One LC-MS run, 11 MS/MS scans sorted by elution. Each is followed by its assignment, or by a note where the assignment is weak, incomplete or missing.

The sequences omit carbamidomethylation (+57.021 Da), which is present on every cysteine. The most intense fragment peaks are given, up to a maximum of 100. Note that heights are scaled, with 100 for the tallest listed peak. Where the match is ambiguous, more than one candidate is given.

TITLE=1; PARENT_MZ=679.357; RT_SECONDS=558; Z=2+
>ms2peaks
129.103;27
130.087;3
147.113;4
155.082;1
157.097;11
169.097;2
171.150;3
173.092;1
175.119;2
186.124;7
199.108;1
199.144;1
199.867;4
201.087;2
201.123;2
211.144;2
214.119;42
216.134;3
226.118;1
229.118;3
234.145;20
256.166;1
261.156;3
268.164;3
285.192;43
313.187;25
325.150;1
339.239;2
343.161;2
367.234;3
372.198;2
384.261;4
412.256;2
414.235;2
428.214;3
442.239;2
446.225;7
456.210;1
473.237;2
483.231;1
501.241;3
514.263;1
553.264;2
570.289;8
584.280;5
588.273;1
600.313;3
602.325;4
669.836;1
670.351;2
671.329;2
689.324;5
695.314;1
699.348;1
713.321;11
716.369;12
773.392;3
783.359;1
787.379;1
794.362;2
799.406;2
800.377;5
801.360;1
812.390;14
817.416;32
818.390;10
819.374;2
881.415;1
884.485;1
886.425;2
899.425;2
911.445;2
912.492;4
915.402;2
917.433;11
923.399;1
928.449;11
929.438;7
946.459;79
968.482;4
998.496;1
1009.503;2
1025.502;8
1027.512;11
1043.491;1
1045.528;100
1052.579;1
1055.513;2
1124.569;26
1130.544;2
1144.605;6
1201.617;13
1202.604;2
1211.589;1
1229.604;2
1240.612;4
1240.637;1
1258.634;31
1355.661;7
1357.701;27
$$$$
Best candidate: VGGVVETNRPDSK 99%
Ions assigned: a2 129.103, y1-NH3 130.087, y1 147.113, b2 157.097, internal-VV-CO 171.150, a3 186.124, internal-VV 199.144, internal-VE-CO 201.123, b3 214.119, y2-H2O 216.134, internal-VE 229.118, y2 234.145, internal-GVV 256.166, a4 285.192, b4 313.187, internal-TNR 372.198, a5 384.261, b5 412.256, y4-H2O 428.214, y4 446.225, internal-NRPD 483.231, internal-ETNR 501.241, y9-H2O^2+ 514.263, y5 602.325, parent-H2O^2+ 670.351, y6-NH3 699.348, y6 716.369, y7-H2O 799.406, y7 817.416, b9 912.492, y8-H2O 928.449, y8-NH3 929.438, y8 946.459, y9-H2O 1027.512, y9 1045.528, b11 1124.569, y10 1144.605, y11 1201.617, y12-H2O 1240.637, y12 1258.634, parent 1357.701

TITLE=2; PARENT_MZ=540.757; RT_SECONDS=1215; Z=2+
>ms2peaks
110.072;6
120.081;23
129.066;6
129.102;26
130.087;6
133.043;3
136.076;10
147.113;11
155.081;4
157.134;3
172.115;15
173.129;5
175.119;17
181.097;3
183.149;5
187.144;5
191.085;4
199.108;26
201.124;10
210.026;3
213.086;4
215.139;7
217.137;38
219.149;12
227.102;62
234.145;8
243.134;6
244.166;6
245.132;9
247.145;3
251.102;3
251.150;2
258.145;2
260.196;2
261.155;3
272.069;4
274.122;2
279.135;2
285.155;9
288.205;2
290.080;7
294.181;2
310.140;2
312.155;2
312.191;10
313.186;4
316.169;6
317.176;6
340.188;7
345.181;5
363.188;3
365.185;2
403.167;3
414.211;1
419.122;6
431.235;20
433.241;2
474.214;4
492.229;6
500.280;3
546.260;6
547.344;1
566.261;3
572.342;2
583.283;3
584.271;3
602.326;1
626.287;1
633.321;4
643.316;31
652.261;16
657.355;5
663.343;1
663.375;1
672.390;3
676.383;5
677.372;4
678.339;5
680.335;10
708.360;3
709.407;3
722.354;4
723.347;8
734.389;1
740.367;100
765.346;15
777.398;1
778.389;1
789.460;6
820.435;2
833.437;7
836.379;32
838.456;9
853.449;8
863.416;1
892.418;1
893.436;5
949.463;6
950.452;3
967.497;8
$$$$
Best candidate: MLALCEESK 99%
Ions assigned: y1-H2O 129.102, y1-NH3 130.087, imm C(cam) 133.043, y1 147.113, a2 217.137, y2 234.145, b2 245.132, b3 316.169, y3-H2O 345.181, y3 363.188, internal-LCE 403.167, internal-CEE 419.122, y4-H2O 474.214, y4 492.229, y5 652.261, y6 765.346, y7 836.379, y8 949.463

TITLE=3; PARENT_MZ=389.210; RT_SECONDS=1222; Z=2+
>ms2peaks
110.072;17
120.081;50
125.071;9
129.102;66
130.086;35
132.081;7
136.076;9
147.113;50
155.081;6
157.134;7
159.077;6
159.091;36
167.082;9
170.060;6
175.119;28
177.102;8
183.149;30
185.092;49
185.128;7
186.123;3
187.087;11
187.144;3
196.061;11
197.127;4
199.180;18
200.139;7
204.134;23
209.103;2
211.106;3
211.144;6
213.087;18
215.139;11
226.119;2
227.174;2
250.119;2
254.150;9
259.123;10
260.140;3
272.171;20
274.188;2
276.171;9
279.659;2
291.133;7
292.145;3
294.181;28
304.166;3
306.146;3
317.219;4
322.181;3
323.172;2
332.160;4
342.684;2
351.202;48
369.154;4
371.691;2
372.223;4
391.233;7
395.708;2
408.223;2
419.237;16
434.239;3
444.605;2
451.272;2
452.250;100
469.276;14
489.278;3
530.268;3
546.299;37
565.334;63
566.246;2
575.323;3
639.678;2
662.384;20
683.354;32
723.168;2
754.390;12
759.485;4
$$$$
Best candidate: DPITGFK 99%
Ions assigned: imm F 120.081, y1-H2O 129.102, y1-NH3 130.086, y1 147.113, internal-TG 159.077, internal-PI-CO 183.149, a2 185.092, internal-IT-CO 187.144, internal-IT-H2O 197.127, internal-PI 211.144, b2 213.087, internal-IT 215.139, y2-H2O 276.171, y2 294.181, internal-TGF 306.146, y3 351.202, y4-H2O 434.239, y4 452.250, y5 565.334, y6 662.384

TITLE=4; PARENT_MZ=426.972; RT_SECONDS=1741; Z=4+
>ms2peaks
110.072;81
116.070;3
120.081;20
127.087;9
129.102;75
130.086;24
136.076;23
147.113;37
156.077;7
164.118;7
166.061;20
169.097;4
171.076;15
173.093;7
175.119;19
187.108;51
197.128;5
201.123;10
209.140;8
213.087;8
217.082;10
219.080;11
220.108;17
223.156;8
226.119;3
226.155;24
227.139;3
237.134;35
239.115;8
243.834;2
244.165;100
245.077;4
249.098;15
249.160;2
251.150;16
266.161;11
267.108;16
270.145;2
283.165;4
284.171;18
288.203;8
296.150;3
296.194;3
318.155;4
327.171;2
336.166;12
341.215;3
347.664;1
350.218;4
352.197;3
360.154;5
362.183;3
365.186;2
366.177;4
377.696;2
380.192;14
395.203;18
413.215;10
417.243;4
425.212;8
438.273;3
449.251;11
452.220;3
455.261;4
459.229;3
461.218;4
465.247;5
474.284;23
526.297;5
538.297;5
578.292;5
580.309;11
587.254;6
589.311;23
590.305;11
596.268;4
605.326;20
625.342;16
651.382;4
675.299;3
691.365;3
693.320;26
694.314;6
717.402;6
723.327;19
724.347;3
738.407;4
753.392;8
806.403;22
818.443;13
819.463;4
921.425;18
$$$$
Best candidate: VHLDKNEQTNIEHK 99%
Ions assigned: imm H 110.072, y1-H2O 129.102, y1-NH3 130.086, y1 147.113, a2 209.140, b2 237.134, y2-H2O 266.161, y2 284.171, b3 350.218, internal-IEH-H2O 362.183, internal-HLD 366.177, internal-IEH 380.192, y3-H2O 395.203, y3 413.215, b4 465.247, y4 526.297

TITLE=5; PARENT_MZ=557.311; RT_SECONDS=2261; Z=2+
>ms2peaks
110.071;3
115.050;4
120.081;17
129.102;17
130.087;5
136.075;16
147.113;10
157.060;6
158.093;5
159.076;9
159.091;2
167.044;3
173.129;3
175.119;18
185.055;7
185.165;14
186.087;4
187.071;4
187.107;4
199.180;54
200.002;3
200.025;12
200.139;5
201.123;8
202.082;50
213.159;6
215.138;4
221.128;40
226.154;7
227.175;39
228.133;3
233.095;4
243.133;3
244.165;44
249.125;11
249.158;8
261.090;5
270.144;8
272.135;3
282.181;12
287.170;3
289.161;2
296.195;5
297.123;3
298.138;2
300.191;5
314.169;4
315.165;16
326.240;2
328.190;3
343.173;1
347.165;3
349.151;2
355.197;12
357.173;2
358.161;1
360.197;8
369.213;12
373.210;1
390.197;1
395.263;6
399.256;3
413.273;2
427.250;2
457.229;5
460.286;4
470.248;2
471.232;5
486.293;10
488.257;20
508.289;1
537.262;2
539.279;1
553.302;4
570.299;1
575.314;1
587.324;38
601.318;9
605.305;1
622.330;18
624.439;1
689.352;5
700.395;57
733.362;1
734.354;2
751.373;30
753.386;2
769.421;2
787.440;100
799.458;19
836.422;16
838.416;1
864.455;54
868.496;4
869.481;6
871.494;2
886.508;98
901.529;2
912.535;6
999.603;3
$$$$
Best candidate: SNLVVDIEPK 99%
Ions assigned: y1-H2O 129.102, y1-NH3 130.087, y1 147.113, b2-NH3 185.055, b2 202.082, y2-H2O 226.154, y2 244.165, a3 287.170, b3-NH3 298.138, internal-VVD 314.169, b3 315.165, y3-H2O 355.197, internal-DIE 358.161, y3 373.210, internal-VDIE 457.229, y4 486.293, y5 601.318, y6 700.395, y7 799.458, y8 912.535
Likely co-fragmented peptide: LLVSLVQANR (2+), giving y1 175.119, b2 227.175, y2 289.161, y3 360.197, b4 413.273, y4 488.257, y5 587.324, y7 787.440, y8 886.508

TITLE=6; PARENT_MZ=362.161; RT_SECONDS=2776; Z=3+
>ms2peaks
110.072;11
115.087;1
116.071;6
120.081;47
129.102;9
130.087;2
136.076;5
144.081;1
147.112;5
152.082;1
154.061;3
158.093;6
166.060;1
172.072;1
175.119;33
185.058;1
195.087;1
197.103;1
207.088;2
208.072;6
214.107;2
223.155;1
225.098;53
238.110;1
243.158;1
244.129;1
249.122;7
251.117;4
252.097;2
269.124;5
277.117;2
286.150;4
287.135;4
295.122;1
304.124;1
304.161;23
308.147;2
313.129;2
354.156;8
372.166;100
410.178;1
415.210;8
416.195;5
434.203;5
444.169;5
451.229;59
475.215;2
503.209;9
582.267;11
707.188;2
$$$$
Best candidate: SHFMMFER 99%
Ions assigned: imm H 110.072, imm F 120.081, y1-NH3 158.093, y1 175.119, a2 197.103, b2-H2O 207.088, b2 225.098, internal-FE-CO 249.122, internal-FE 277.117, y2-H2O 286.150, y2-NH3 287.135, y2 304.161, b3-H2O 354.156, b3 372.166, y3-NH3 434.203, y3 451.229, a4 475.215, b4 503.209, y4 582.267

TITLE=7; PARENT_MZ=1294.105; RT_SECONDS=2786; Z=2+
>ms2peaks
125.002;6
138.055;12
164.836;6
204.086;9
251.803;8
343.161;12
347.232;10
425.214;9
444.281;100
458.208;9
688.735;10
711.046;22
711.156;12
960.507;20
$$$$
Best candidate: NIDLSENNENEQNISDSQVPSIK 60%
Ions assigned: b3 343.161, y3 347.232, y4 444.281, y9 960.507

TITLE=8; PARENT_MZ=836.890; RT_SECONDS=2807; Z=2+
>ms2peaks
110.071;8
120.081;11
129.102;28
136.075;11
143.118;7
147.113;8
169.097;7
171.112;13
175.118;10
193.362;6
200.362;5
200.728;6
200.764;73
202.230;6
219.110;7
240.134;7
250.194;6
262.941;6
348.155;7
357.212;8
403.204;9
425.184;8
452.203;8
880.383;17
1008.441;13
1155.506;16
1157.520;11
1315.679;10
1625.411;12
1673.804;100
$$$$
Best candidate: VAEFAFQYAQDNNR 90%
Ions assigned: imm F 120.081, imm Y 136.075, a2 143.118, b2 171.112, y1 175.118, internal-AEF 348.155, y3 403.204, y7 880.383, y8 1008.441, y9 1155.506

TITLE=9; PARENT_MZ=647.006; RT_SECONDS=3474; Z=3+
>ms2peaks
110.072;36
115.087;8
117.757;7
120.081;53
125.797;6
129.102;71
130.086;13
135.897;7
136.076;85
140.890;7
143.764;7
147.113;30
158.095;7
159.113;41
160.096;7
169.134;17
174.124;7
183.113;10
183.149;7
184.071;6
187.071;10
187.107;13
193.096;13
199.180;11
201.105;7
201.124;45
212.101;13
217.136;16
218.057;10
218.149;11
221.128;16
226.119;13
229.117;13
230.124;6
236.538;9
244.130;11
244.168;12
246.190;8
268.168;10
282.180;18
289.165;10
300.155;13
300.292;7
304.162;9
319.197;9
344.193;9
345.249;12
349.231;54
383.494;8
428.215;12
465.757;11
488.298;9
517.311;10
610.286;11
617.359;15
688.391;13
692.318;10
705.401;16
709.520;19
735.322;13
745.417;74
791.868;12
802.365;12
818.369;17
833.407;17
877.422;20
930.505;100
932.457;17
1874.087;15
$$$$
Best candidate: VSLLGCGVSTGYGAALNTAK 90%
Ions assigned: y1-H2O 129.102, y1-NH3 130.086, imm Y 136.076, y1 147.113, a2 159.113, b2 187.107, y2-NH3 201.124, y2 218.149, internal-GVS-H2O 226.119, internal-GVS 244.130, b3-H2O 282.180, y3 319.197, y6 617.359, y7 688.391, y8 745.417

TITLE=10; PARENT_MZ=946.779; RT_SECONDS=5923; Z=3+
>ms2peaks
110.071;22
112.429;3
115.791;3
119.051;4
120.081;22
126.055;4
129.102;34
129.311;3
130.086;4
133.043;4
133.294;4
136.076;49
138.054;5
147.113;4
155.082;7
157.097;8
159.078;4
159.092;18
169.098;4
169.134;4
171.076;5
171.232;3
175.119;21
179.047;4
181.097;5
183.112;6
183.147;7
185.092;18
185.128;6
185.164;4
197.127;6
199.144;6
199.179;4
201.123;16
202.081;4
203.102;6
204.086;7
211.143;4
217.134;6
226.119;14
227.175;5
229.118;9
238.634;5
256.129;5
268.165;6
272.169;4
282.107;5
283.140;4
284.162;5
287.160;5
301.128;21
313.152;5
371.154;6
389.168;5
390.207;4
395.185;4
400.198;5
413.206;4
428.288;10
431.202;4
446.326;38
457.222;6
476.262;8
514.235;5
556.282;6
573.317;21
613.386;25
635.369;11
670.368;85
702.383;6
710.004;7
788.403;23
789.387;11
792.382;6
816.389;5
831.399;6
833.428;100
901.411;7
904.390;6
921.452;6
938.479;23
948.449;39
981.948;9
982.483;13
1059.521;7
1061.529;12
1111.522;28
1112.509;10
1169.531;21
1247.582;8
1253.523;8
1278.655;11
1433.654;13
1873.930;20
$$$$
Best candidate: LDTTADFICRPDWGEIDYPPPFGR 90%
Ions assigned: imm F 120.081, imm C(cam) 133.043, imm Y 136.076, imm W 159.092, y1 175.119, internal-TT-H2O 185.092, a2 201.123, internal-TT 203.102, b2 229.118, y4^2+ 238.634, y5^2+ 287.160, internal-DTTA 389.168, b4-H2O 413.206, y4 476.262, y5-NH3 556.282, y5 573.317, y6 670.368, y7-NH3 816.389, y7 833.428, y8 948.449, y9 1061.529, y18^2+ 1111.522

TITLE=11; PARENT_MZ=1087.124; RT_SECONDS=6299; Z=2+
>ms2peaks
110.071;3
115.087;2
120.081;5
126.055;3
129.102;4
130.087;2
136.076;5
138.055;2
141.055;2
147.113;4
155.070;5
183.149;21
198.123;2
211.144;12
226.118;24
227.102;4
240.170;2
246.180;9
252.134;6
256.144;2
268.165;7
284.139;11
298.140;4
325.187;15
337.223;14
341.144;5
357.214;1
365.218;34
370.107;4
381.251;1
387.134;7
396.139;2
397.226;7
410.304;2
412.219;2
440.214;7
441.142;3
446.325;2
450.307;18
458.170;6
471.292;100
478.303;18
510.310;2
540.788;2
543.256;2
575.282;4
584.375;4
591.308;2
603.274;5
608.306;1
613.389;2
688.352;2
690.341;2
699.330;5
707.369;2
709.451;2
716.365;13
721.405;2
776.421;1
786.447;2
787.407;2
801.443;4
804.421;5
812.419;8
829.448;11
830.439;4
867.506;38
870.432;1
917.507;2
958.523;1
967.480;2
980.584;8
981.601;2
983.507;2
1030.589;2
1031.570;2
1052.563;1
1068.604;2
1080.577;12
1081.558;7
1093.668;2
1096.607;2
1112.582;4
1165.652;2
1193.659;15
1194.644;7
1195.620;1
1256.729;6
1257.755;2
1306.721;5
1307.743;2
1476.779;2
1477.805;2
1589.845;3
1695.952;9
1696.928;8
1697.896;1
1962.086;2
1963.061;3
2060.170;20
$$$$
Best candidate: LPPGLPENVYILPWIPQVK 99%
Ions assigned: y1-H2O 129.102, y1-NH3 130.087, imm Y 136.076, y1 147.113, a2 183.149, internal-PQ-CO 198.123, b2 211.144, internal-PQ 226.118, internal-PE 227.102, y2 246.180, internal-PPG 252.134, internal-PW-CO 256.144, internal-PGL 268.165, internal-PW 284.139, internal-PQV 325.187, a4 337.223, internal-PEN 341.144, y3-NH3 357.214, b4 365.218, internal-LPW 397.226, internal-PENV 440.214, a5 450.307, y4 471.292, b5 478.303, internal-ILPW 510.310, y5 584.375, internal-PENVY 603.274, internal-PGLPEN 608.306, internal-PENVYI 716.365, internal-PWIPQV 721.405, y7 867.506, b9 917.507, y8 980.584, y18^2+ 1030.589, b10 1080.577, y9 1093.668, a11 1165.652, b11 1193.659, y10 1256.729, b12 1306.721, b14 1589.845, y14 1695.952, y18 2060.170

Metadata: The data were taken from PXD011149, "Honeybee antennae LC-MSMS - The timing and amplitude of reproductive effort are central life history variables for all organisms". The biological material was derived from Apis mellifera. Cleavage enzyme: trypsin. These spectra were measured on Q Exactive.